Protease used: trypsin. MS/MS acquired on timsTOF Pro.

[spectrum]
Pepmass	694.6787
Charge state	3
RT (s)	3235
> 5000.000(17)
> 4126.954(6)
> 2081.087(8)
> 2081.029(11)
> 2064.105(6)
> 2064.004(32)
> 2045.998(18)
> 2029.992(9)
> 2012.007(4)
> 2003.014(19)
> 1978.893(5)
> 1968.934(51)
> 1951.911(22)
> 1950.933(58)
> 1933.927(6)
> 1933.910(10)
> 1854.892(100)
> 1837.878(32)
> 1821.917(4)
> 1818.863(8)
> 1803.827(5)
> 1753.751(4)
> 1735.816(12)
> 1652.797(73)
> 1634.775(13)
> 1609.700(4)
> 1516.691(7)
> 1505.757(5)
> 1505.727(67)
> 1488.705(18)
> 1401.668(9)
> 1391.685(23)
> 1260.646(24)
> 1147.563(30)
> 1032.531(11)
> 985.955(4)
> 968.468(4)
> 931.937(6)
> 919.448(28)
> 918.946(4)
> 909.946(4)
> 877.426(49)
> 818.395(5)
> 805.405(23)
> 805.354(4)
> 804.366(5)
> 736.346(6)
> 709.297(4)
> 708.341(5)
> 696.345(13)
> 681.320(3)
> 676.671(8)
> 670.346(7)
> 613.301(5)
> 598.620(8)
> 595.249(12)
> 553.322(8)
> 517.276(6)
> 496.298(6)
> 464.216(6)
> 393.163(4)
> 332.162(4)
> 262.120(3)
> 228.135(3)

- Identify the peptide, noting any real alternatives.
  - INTTFNMLDLNHDGHIAR (secure, 99%)

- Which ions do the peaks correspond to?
  228.135 (b2), 262.120 (internal-FN), 464.216 (internal-NTTF), 496.298 (y4), 553.322 (y5), 696.345 (y12(2+)), 804.366 (b7-H2O), 805.354 (b7-NH3), 805.405 (y7), 818.395 (y14-NH3(2+)), 877.426 (y15(2+)), 918.946 (b16(2+)), 919.448 (y8), 1032.531 (y9), 1147.563 (y10), 1260.646 (y11), 1391.685 (y12), 1488.705 (y13-NH3), 1505.727 (y13), 1634.775 (y14-H2O), 1652.797 (y14), 1818.863 (b16-H2O), 1837.878 (y16-NH3), 1854.892 (y16), 1950.933 (y17-H2O), 1951.911 (y17-NH3), 1968.934 (y17)

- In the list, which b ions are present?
  b2 and b16.

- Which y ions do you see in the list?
  y4, y5, y7, y8, y9, y10, y11, y12, y13, y14, y15, y16 and y17.

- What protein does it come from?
  EF-hand domain-containing protein (EDS130_LOCUS22668, A0A814QK48, Adineta ricciae), residues 110 to 127 (not unique: other genes encoding it, 3).

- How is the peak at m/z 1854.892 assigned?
  m/z: 1854.892 | Ion: y16 | Description: the last 16 residues (TTFNMLDLNHDGHIAR), charge 1+